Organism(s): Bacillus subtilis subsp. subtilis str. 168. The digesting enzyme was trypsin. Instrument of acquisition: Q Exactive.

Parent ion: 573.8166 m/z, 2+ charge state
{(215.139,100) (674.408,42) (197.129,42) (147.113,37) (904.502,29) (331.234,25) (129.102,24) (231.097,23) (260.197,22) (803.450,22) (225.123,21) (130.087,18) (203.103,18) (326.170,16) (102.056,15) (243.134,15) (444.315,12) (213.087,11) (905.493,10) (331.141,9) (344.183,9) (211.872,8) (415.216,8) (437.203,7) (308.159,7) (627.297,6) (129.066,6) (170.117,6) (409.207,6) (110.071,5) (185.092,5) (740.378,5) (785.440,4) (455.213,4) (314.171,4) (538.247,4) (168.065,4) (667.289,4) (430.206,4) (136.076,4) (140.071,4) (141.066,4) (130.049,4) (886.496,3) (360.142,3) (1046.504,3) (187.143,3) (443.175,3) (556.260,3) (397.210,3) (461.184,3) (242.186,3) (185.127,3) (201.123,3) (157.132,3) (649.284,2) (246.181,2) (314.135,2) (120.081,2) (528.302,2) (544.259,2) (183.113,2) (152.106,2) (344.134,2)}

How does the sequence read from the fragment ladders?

For the precursor at m/z 573.8166 in charge state 2+, the neutral mass is 1145.619 Da.

y ions, from the C-terminus, starting at water plus a proton (19.018):
y1 147.113: +128.095 = K
y2 260.197: +113.084 = L/I
y3 331.234: +71.037 = A
y4 444.315: +113.081 = L/I
y6 674.408: +230.093 = a gap that could be E + T, or M + V
y7 803.450: +129.042 = E
y8 904.502: +101.052 = T
Step from the final y ion to the whole peptide (MH+): 242.12 = a gap that could be E + L/I, or K + N

The b ions, taken from the N-terminus, build up from a proton (1.007):
b2 243.134: +242.127 = a gap that could be E + L/I, or K + N
b3 344.183: +101.049 = T

The steps fix [242.127 Da]TE[230.093 Da]LALK, where a mass stands for residues that they leave open. I and L are not distinguished.

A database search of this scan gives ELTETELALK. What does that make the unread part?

242.127 = EL (calculated 242.127)
230.093 = TE (calculated 230.090)
The peptide's calculated mass is 1145.618 Da.

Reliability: very strong, 99%
Peak identities:
- a1, 102.056
- y1-H2O, 129.102
- y1-NH3, 130.087
- y1, 147.113
- internal LA-CO, 157.132
- internal LA, 185.127
- internal TE-CO, 203.103
- internal TE-H2O, 213.087
- a2, 215.139
- b2-H2O, 225.123
- internal TE, 231.097
- y2-H2O, 242.186
- b2, 243.134
- y2, 260.197
- internal ELA, 314.171
- b3-H2O, 326.170
- y3, 331.234
- b3, 344.183
- internal ETE, 360.142
- internal TELA, 415.216
- y4, 444.315
- b4-H2O, 455.213
- internal TETE, 461.184
- b5-H2O, 556.260
- y6, 674.408
- y7-H2O, 785.440
- y7, 803.450
- y8-H2O, 886.496
- y8, 904.502